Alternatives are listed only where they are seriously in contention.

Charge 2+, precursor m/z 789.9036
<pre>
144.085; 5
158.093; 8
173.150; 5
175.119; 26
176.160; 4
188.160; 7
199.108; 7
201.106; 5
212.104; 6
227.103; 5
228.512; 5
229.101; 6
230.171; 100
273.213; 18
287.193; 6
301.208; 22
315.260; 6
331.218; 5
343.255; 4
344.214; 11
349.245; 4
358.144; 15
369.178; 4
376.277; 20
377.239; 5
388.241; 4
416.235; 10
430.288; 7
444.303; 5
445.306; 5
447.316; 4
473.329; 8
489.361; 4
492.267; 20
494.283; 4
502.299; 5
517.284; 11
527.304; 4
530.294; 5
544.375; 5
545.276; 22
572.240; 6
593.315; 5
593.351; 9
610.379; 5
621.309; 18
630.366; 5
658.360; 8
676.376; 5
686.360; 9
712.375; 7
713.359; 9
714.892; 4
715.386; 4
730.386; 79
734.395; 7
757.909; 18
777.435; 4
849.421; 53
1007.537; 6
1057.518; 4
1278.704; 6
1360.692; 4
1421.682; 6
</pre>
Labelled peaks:
y1-NH3 158.093
y1 175.119
whole tag 230.171
a1 349.245
b1 377.239
b2 492.267
a3 593.315
b3 621.309
y6-H2O 712.375
y6-NH3 713.359
y6 730.386
b4 734.395
b5 849.421
Interpretation: [+229.1629]-FDEIDPTTQQR
Probability: 99%
PTMs: a TMT 6/10/11-plex tag on the N-terminus
Elemental formula: C65[13C]4H108N17[15N]O24
Theoretical neutral mass: 1577.7888 Da
Share of listed intensity explained: 48%
Bonds covered: 6 of 10
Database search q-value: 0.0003
Taxon: Saccharomyces cerevisiae
Neutral mass: 1577.793 Da
Residues the ladder does not order: P6-Q10

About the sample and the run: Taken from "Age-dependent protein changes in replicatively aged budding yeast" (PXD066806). Sample source (organism): Saccharomyces cerevisiae. Recorded for this sample: strain: BY4743 (diploid); material: isolated nuclei. Protein digestion was performed with trypsin. Instrument for these spectra: Q Exactive.